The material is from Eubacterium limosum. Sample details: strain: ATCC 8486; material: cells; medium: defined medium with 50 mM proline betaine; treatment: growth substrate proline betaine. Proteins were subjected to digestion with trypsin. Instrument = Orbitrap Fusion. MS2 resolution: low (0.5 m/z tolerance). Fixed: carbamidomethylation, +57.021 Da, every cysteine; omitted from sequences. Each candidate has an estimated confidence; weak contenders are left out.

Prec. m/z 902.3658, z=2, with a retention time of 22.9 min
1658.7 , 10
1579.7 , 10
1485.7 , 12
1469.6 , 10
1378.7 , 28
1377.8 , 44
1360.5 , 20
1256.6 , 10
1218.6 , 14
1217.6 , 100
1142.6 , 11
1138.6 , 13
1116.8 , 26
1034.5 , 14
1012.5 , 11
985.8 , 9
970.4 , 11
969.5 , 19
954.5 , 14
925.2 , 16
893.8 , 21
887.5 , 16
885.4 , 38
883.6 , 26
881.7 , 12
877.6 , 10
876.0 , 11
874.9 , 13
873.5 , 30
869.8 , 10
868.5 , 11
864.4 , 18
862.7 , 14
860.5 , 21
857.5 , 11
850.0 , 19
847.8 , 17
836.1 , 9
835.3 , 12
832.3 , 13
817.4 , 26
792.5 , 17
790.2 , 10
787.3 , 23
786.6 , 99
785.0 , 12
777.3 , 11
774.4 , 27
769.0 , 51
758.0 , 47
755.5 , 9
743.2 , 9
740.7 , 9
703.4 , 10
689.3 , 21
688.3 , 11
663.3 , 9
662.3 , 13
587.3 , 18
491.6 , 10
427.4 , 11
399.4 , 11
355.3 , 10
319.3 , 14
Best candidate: TMGHCTFCFNGGDTAK 99%
Mods: only the fixed ones
Molecular formula: C74H110N22O25S3
Theoretical neutral mass: 1802.7175 Da
Explained intensity: 48%
From protein: PTS glucitol/sorbitol transporter subunit IIA (B2M23_04060, A0A0U2MC79)
Location: 78-93
Protein's organism: Eubacterium limosum
Neutral mass: 1802.717 Da
Order not shown by the fragments: T1-M2, C8-F9, G12-D13, T14-K16
Peak labels: y3 at 319.3 | a4 at 399.4 | b4 at 427.4 | y5 at 491.6 | b5 at 587.3 | y7 at 662.3 | b6 at 688.3 | y13²⁺ at 758.0 | y14²⁺ at 786.6 | y8-NH3 at 792.5 | b7-H2O at 817.4 | b7 at 835.3 | precursor-H2O²⁺ at 893.8 | y9 at 969.5 | y9 iso1 at 970.4 | y10 at 1116.8 | b9 at 1142.6 | y11 at 1217.6 | y11 iso1 at 1218.6 | b10 at 1256.6 | y12 at 1377.8 | y12 iso1 at 1378.7 | b13 at 1485.7